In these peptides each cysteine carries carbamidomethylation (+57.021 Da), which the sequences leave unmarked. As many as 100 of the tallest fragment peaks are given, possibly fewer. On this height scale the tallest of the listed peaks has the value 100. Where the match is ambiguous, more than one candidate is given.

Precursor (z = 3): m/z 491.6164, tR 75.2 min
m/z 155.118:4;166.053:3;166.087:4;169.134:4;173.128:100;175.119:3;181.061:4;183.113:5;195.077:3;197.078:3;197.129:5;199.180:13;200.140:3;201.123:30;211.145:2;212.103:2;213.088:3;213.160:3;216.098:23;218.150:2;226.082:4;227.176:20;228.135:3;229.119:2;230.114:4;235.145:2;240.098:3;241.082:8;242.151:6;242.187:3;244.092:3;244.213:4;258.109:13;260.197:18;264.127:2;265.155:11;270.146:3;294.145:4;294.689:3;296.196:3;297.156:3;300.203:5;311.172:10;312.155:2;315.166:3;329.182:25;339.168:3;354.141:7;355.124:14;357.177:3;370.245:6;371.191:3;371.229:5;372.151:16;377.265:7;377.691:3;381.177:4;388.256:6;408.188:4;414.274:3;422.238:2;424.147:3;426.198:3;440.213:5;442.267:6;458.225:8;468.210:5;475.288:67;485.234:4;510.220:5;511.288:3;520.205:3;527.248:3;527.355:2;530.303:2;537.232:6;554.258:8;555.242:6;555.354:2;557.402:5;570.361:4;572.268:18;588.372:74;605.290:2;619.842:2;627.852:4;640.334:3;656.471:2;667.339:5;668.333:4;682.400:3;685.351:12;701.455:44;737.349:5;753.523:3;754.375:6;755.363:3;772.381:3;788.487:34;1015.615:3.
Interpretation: SLQENLSLLSQLK (very high, 99%)
Monoisotopic mass: 1471.8246 Da; Bonds covered: 10 of 12; Precursor neutral mass: 1471.827 Da
Explained peaks: 260.197 [y2 +LK], 388.256 [y3 +Q], 475.288 [y4 +S], 588.372 [y5 +L], 294.689 [y5++], 701.455 [y6 +L], 788.487 [y7 +S], 1015.615 [y9 +NL], 201.123 [b2 +SL], 329.182 [b3 +Q], 458.225 [b4 +E], 572.268 [b5 +N], 685.351 [b6 +L], 772.381 [b7 +S], 242.187 [y2-H2O], 370.245 [y3-H2O], 371.229 [y3-NH3], 570.361 [y5-H2O], 627.852 [y11-H2O++], 183.113 [b2-H2O], 311.172 [b3-H2O], 312.155 [b3-NH3], 440.213 [b4-H2O], 554.258 [b5-H2O], 555.242 [b5-NH3], 667.339 [b6-H2O], 754.375 [b7-H2O], 755.363 [b7-NH3], 173.128 [a2], 199.180 [int. LL-CO], 200.140 [int. NL-CO], 216.098 [int. SQ], 226.082 [int. EN-H2O], 227.176 [int. LL], 228.135 [int. NL], 230.114 [int. QE-CO], 240.098 [int. QE-H2O], 242.151 [int. LQ], 244.092 [int. EN], 258.109 [int. QE], 297.156 [int. NLS-H2O], 315.166 [int. NLS], 339.168 [int. ENL-H2O], 354.141 [int. QEN-H2O], 357.177 [int. ENL], 371.191 [int. LQE], 372.151 [int. QEN], 442.267 [int. LLSQ], 485.234 [int. LQEN]

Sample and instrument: Material from Entamoeba histolytica HM-1:IMSS was analysed. Recorded for this sample: strain: HM-1:IMSS; material: trophozoites; genotype: empty vector (pEhEx-HA mock); treatment: DSP crosslinking; medium: BIS medium; extract: anti-HA co-immunoprecipitation eluate. Digest: trypsin. Acquisition instrument: Orbitrap Fusion Lumos.